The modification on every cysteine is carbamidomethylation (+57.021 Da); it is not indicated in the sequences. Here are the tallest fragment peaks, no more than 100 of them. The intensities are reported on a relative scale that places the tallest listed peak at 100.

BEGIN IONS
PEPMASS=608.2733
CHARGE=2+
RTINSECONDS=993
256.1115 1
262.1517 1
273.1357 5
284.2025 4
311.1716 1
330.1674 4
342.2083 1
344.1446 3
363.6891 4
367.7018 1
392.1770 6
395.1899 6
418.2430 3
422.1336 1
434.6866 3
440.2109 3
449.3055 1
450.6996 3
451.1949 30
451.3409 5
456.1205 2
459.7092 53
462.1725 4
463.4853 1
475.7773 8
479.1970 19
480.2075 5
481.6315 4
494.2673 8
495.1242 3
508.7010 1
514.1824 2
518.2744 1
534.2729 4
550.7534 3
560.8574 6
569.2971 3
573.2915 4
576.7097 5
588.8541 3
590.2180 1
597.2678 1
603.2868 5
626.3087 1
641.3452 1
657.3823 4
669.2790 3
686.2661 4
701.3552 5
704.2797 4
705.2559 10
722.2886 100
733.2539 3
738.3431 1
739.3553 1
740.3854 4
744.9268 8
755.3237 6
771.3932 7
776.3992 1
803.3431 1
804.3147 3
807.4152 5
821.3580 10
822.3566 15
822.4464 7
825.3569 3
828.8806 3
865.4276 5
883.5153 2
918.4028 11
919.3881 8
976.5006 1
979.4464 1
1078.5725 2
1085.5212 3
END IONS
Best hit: (pyro)-QSVPVNESCGR
ID confidence: 99%
PTMs: cyclisation to pyroglutamate on the N-terminus
Calculated monoisotopic mass: 1214.5350 Da
Error: -2.4 ppm
Intensity explained: 57%
Backbone bonds with an ion: 5 of 10
Observed mass: 1214.532 Da
Fragment annotation: PVN internal = 311.1716 | y3 = 392.1770 | b4 = 395.1899 | PVNE internal = 440.2109 | y8-H2O++ = 450.6996 | y8-NH3++ = 451.1949 | y8++ = 459.7092 | y4-NH3 = 462.1725 | y4 = 479.1970 | b5 = 494.2673 | y6-H2O = 704.2797 | y6-NH3 = 705.2559 | y6 = 722.2886 | y7-H2O = 803.3431 | y7-NH3 = 804.3147 | y7 = 821.3580 | y8 = 918.4028

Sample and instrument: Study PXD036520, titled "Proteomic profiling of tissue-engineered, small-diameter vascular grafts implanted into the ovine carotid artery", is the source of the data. Species of origin: Ovis aries. The proteins had been digested by trypsin. Analysis was carried out on timsTOF Pro.